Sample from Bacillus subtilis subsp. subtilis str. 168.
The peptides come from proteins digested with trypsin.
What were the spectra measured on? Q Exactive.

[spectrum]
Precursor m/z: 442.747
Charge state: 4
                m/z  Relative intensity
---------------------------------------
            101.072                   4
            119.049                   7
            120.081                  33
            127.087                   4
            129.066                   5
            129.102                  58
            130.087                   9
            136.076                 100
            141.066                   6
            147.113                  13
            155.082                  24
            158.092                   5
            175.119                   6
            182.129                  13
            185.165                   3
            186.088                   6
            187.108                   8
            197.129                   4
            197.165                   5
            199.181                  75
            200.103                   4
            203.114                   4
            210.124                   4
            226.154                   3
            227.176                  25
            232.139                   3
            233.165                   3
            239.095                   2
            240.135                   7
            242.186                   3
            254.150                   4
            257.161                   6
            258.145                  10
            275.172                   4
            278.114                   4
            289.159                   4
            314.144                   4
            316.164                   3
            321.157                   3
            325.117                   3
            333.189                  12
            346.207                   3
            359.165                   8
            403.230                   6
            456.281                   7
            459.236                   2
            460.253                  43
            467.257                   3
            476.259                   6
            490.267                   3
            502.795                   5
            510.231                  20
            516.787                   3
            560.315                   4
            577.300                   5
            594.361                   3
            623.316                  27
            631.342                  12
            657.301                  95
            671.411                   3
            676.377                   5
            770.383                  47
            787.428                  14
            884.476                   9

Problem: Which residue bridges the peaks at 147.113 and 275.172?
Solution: The residue matching the gap of 128.059 is glutamine (Q), residue mass 128.059.

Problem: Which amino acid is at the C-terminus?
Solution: Lysine [K].

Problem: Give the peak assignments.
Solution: 147.113 = y1 +K; 275.172 = y2 +Q; 346.207 = y3 +A; 403.230 = y4 +G; 460.253 = y5 +G; 623.316 = y6 +Y; 242.186 = b2 +KI; 456.281 = b4 +DV; 671.411 = b6 +SK; 467.257 = b8++ +FD; 516.787 = b9++ +V; 129.102 = y1-H2O; 130.087 = y1-NH3; 257.161 = y2-H2O; 258.145 = y2-NH3; 186.088 = internal GGA; 278.114 = internal YGG; 314.144 = internal GGAQ; 490.267 = internal KFDV; 101.072 = Imm-Q; 120.081 = Imm-F; 136.076 = Imm-Y

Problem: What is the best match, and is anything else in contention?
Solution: KIDVSKFDVIYGGAQK
Match confidence: 99%
Other contenders: nothing close

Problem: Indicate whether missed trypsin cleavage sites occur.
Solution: It contains 2, located after K1 and K6.

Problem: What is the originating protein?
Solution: Phosphoserine aminotransferase (serC, P80862), residues 179 to 194.